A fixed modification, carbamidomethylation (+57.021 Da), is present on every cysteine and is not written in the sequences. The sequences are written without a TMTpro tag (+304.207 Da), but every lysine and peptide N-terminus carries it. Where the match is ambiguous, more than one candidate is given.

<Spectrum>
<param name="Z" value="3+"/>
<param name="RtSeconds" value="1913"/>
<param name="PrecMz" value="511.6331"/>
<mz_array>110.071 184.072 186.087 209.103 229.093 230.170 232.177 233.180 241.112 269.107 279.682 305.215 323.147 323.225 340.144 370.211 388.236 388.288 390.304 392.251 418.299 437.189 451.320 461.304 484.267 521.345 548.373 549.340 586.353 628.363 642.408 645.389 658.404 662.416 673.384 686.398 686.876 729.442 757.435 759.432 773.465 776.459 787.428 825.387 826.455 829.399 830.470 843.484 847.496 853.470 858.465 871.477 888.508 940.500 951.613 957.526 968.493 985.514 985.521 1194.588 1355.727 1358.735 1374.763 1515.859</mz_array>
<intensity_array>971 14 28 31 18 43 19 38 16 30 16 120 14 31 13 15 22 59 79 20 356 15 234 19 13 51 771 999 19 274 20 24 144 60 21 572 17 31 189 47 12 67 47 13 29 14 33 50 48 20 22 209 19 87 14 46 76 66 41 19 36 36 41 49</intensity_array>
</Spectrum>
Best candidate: IMHANNPK
Assignment confidence: almost certain, 99%
Other possibilities: none in contention
PTMs: only the fixed ones | Elemental formula: C55[13C]14H115N15[15N]4O17S | Calculated mass: 1531.8790 Da | Error: -1.0 ppm | Backbone bonds with an ion: 7 of 7 | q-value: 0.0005 | Measured neutral mass: 1531.877 Da | Stretches of unproven order: none
Ions assigned: 110.071 = Imm-H; 186.087 = AN internal; 209.103 = HA internal; 229.093 = NN internal; 241.112 = MH-CO internal; 269.107 = MH internal; 305.215 = tag ion; 323.147 = HAN internal; 340.144 = MHA internal; 390.304 = a1; 418.299 = b1; 437.189 = HANN internal; 451.320 = y1; 521.345 = a2; 548.373 = y2; 549.340 = b2; 645.389 = y3-NH3; 658.404 = a3; 662.416 = y3; 686.398 = b3; 729.442 = a4; 757.435 = b4; 759.432 = y4-NH3; 776.459 = y4; 830.470 = y5-NH3; 843.484 = a5; 847.496 = y5; 853.470 = b5-H2O; 871.477 = b5; 957.526 = a6; 968.493 = b6-NH3; 985.521 = b6

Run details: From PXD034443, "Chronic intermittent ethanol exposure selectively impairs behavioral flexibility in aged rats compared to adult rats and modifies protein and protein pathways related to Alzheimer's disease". Biological source: Rattus norvegicus. Sample conditions: material: hippocampus; time: aged (70 weeks old at start); tmt mix: ethanol gavage and water gavage rats; fraction: 13. Digestion of the proteins employed trypsin. The peptides were measured on Q Exactive HF.